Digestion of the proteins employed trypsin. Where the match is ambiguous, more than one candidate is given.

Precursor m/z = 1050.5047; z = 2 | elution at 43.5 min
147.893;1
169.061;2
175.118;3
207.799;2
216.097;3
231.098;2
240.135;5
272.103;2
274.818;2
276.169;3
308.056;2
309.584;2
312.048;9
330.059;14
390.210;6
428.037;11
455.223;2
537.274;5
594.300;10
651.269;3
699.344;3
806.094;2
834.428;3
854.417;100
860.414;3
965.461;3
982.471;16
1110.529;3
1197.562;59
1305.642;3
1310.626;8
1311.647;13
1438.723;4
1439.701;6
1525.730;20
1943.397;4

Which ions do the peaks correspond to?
{"175.118": "y(1)", "276.169": "y(2)", "390.210": "y(3)", "537.274": "y(4)", "594.300": "y(5)", "854.417": "y(7)", "982.471": "y(8)", "1110.529": "y(9)", "1197.562": "y(10)", "1310.626": "y(11)", "1438.723": "y(13)", "1525.730": "y(14)", "965.461": "y(8)-NH3", "240.135": "b(3)-H2O", "216.097": "int SQ", "231.098": "int TE"}

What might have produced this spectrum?
1) GTVSTESGALSQQPYGFNTR - 99%